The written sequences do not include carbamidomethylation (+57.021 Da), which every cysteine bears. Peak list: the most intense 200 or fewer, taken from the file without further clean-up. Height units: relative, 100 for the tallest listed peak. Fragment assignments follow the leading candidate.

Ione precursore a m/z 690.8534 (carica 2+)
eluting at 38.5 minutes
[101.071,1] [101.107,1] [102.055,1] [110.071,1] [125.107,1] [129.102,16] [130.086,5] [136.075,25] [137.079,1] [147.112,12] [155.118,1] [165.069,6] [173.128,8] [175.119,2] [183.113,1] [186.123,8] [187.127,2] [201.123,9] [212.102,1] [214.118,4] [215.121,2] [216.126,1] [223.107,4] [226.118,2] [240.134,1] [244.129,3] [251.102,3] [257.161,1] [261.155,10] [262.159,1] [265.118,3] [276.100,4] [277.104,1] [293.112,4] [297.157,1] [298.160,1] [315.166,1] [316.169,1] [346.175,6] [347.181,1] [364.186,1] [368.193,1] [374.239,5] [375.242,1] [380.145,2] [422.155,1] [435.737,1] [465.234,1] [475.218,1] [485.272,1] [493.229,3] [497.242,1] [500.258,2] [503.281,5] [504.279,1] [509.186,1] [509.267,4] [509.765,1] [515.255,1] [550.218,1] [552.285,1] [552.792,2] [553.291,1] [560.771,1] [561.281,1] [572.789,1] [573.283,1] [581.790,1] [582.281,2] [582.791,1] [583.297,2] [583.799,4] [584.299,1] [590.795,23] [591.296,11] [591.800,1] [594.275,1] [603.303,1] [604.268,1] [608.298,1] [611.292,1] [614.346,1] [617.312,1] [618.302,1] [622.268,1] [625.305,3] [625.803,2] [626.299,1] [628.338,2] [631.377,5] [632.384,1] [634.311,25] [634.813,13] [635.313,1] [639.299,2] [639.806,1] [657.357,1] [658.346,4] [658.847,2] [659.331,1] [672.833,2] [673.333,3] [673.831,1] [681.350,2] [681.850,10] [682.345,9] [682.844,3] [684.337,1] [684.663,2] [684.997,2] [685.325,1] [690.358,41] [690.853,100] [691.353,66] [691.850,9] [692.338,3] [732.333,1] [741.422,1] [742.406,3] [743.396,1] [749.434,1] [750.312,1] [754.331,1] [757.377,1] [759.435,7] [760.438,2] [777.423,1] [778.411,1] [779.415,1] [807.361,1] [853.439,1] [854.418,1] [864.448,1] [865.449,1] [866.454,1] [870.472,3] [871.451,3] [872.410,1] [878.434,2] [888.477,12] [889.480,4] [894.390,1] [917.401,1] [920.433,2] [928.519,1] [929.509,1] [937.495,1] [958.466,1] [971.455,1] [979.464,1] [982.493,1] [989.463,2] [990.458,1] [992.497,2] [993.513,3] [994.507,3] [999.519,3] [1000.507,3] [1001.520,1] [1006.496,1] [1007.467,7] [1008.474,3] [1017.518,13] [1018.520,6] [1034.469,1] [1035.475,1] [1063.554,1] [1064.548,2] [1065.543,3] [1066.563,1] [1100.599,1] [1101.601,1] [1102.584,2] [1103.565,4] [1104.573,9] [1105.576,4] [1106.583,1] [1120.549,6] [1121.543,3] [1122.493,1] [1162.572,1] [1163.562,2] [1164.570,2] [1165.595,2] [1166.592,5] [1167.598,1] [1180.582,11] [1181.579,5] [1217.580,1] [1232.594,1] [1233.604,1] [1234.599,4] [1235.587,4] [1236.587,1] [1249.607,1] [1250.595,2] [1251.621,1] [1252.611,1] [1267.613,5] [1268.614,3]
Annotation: 101.071 [Imm-Q], 101.107 [Imm-K], 102.055 [Imm-E], 129.102 [y1-H2O], 130.086 [y1-NH3], 136.075 [Imm-Y], 137.079 [Imm-Y isotope], 147.112 [y1], 173.128 [a2], 183.113 [b2-H2O], 201.123 [b2], 223.107 [internal SY-CO], 244.129 [y2-NH3], 251.102 [internal SY], 257.161 [internal QK], 261.155 [y2], 262.159 [y2 isotope], 265.118 [internal YE-CO], 293.112 [internal YE], 346.175 [b3-H2O], 347.181 [b3-H2O isotope], 364.186 [b3], 374.239 [y3], 375.242 [y3 isotope], 380.145 [internal SYE], 422.155 [internal YEE], 435.737 [y7-H2O++], 465.234 [a4], 475.218 [b4-H2O], 485.272 [y4-H2O], 493.229 [b4], 500.258 [y8-H2O++], 503.281 [y4], 509.186 [internal SYEE], 509.267 [y8++], 509.765 [y8++ isotope], 581.790 [y9-H2O++], 582.281 [y9-NH3++], 590.795 [y9++], 591.296 [y9++ isotope], 591.800 [y9++ 2nd isotope], 594.275 [a5], 614.346 [y5-NH3], 622.268 [b5], 625.305 [y10-H2O++], 625.803 [y10-H2O++ isotope], 631.377 [y5], 632.384 [y5 isotope], 634.311 [y10++], 634.813 [y10++ isotope], 635.313 [y10++ 2nd isotope], 681.850 [parent-H2O++], 682.345 [parent-H2O++ isotope], 682.844 [parent-H2O++ 2nd isotope], 690.853 [parent++], 691.353 [parent++ isotope], 691.850 [parent++ 2nd isotope], 741.422 [y6-H2O], 742.406 [y6-NH3], 759.435 [y6], 760.438 [y6 isotope], 870.472 [y7-H2O], 871.451 [y7-NH3], 888.477 [y7], 889.480 [y7 isotope], 989.463 [b8-H2O], 990.458 [b8-H2O isotope], 1007.467 [b8], 1008.474 [b8 isotope], 1017.518 [y8], 1018.520 [y8 isotope], 1120.549 [b9], 1121.543 [b9 isotope], 1162.572 [y9-H2O], 1163.562 [y9-NH3], 1164.570 [y9-NH3 isotope], 1180.582 [y9], 1181.579 [y9 isotope], 1234.599 [b10], 1249.607 [y10-H2O], 1250.595 [y10-NH3], 1267.613 [y10], 1268.614 [y10 isotope]
Likeliest peptide: LSYEEQKELNK
Confidence: 99%
Alternative assignments: none in contention
Elemental formula: C60H97N15O22; Theoretical neutral mass: 1379.6933 Da; Precursor mass error: -0.7 ppm; Bond coverage: 10 of 10; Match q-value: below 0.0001; Precursor neutral mass: 1379.692 Da; Stretches of unproven order: none

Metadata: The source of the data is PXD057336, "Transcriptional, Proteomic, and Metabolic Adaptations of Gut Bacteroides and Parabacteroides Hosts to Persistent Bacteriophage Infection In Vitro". Protease for the digest: trypsin. Fragmentation by HCD; spectra measured on Orbitrap Exploris 480.